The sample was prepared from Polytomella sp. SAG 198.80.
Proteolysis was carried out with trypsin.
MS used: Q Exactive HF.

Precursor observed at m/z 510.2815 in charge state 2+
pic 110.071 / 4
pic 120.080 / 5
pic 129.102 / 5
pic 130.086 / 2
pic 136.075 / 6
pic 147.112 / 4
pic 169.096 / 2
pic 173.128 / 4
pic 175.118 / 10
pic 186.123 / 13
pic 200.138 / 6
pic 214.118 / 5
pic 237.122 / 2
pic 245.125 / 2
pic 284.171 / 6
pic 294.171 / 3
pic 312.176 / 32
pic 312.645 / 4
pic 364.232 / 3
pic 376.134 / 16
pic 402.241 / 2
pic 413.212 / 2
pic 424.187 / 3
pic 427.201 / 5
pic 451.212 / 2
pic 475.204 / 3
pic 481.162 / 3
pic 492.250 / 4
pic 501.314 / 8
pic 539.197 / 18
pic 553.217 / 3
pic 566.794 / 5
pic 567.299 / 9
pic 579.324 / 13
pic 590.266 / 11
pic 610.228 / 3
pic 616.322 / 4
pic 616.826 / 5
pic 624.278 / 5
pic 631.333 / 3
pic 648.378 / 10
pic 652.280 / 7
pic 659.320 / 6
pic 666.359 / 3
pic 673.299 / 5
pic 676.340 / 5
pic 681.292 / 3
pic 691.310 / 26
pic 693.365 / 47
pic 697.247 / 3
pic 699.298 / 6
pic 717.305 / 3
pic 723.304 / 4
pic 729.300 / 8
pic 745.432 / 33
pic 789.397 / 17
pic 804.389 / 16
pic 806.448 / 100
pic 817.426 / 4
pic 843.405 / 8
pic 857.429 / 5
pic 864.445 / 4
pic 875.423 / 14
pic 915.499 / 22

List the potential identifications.
NVLNGTVFR
Probability: 90%
Also possible: none close

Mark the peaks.
y1 = 175.118, y5 = 579.324, y6 = 693.365, y7 = 806.448, b2 = 214.118, y6-NH3 = 676.340, a2 = 186.123, immonium F = 120.080